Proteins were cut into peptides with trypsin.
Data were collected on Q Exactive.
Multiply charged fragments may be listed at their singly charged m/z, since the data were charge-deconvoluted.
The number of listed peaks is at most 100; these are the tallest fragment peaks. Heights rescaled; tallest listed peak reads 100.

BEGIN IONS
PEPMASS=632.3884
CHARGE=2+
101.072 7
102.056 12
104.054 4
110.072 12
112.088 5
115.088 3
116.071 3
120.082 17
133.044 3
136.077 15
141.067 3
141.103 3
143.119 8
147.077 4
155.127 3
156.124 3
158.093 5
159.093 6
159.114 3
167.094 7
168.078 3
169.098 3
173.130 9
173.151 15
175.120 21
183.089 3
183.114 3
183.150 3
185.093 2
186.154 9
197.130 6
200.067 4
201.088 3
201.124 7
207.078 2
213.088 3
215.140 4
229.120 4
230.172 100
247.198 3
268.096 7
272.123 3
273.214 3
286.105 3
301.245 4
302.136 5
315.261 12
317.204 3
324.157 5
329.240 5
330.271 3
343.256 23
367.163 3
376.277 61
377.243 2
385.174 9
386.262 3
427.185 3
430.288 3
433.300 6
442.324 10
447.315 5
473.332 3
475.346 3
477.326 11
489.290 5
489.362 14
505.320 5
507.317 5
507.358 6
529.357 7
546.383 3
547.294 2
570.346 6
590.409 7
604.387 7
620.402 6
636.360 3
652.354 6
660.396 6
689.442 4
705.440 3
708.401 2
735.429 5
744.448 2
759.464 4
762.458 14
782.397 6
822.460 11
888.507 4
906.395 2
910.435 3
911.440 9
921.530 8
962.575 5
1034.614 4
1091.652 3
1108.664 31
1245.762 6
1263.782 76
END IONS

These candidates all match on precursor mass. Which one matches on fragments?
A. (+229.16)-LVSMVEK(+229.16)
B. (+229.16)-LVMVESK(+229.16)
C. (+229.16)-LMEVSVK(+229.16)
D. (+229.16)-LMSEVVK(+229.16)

A

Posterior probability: 99%
Annotated peaks:
* 230.172 = intact tag
* 1263.782 = parent
* 376.277 = y(1)
* 343.256 = b(1)
* 315.261 = a(1)
* 102.056 = Imm-E
* 822.460 = y(5)
* 442.324 = b(2)
* 921.530 = y(6)
* 604.387 = y(3)
* 529.357 = b(3)
* 660.396 = b(4)
* 505.320 = y(2)
* 735.429 = y(4)
* 759.464 = b(5)
* 888.507 = b(6)
* 104.054 = Imm-M